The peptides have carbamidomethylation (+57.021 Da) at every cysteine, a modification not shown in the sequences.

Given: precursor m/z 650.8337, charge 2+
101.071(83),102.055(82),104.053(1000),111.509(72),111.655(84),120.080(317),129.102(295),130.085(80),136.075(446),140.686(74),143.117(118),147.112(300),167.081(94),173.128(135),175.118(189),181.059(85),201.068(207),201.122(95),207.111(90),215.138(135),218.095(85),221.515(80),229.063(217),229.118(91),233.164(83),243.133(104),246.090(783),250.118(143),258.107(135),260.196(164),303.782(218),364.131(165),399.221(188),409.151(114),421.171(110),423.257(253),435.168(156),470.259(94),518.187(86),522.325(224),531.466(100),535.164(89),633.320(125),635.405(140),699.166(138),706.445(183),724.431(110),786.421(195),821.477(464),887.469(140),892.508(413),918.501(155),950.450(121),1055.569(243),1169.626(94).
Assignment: MNYADAIVYLK
Conf.: 99%
Modifications: none
Mass error: -0.4 ppm
From protein: Asparagine--tRNA ligase, cytoplasmic (LOC116293898, A0A6P8HQ84)
Order not shown by the fragments: none
Identified fragments: y1 +K = 147.112; y2 +L = 260.196; y3 +Y = 423.257; y4 +V = 522.325; y5 +I = 635.405; y6 +A = 706.445; y7 +D = 821.477; y8 +A = 892.508; y9 +Y = 1055.569; y10 +N = 1169.626; b2 +MN = 246.090; b3 +Y = 409.151; y1-H2O = 129.102; y1-NH3 = 130.085; b2-NH3 = 229.063; a2 = 218.095; internal ADA = 258.107; internal DAIV = 399.221; internal YADA = 421.171; Imm-M = 104.053; Imm-Y = 136.075

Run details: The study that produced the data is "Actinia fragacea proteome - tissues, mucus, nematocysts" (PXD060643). Source organism: Actinia fragacea. Recorded for this sample: extract: SDT buffer protein extract, trypsin digest. Enzymatic digestion was performed using trypsin. Spectra from Q Exactive HF, fragmentation method HCD.